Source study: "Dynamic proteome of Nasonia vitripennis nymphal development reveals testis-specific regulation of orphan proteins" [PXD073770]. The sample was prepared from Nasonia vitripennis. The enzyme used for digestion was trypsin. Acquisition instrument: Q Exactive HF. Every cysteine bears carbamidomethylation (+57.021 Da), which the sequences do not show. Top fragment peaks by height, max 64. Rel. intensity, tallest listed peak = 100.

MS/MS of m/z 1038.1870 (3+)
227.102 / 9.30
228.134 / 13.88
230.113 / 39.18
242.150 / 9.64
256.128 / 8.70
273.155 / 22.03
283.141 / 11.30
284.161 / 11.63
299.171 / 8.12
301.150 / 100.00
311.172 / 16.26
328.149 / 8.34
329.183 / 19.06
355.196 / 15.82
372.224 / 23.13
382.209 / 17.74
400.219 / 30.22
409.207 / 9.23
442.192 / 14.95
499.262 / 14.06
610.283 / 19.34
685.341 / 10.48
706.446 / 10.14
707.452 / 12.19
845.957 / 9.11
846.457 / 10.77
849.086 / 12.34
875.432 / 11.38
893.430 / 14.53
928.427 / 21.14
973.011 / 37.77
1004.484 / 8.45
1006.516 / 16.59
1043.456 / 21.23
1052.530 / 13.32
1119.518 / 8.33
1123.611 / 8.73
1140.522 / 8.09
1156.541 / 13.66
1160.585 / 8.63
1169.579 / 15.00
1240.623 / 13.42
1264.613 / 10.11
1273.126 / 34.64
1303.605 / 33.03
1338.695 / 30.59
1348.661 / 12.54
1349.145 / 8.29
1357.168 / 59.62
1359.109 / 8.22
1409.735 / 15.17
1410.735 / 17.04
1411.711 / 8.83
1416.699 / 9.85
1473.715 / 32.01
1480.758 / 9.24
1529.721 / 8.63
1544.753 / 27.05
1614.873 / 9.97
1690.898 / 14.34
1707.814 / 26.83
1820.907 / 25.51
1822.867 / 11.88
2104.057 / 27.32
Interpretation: ASAAVPAPETNPSVLYAGIFIDNEWHQSK
Estimated probability: 0.99
Not ruled out: nothing close
Modifications: none; Molecular formula: C141H210N36O44; Theoretical neutral mass: 3111.5302 Da; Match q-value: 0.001; Source protein: Aldehyde dehydrogenase domain-containing protein (A0A7M7Q608); Position in protein: 16-44; Organism: Nasonia vitripennis; Measured neutral mass: 3111.539 Da; Peptide ends: one end was not made by the enzyme
Assigned peaks:
499.262,y4
685.341,y5
928.427,y7
1043.456,y8
1156.541,y9
1303.605,y10
1416.699,y11
1473.715,y12
1544.753,y13
1707.814,y14
1820.907,y15
2104.057,y18
1052.530,y18²⁺
1273.126,y22²⁺
1357.168,y24²⁺
230.113,b3
301.150,b4
400.219,b5
1264.613,y22-NH3²⁺
1348.661,y24-NH3²⁺
283.141,b4-H2O
382.209,b5-H2O
273.155,a4
372.224,a5
227.102,internal PE
242.150,internal AAV
284.161,internal PSV
328.149,internal PET
329.183,internal SAAV
442.192,internal PETN
610.283,internal PAPETN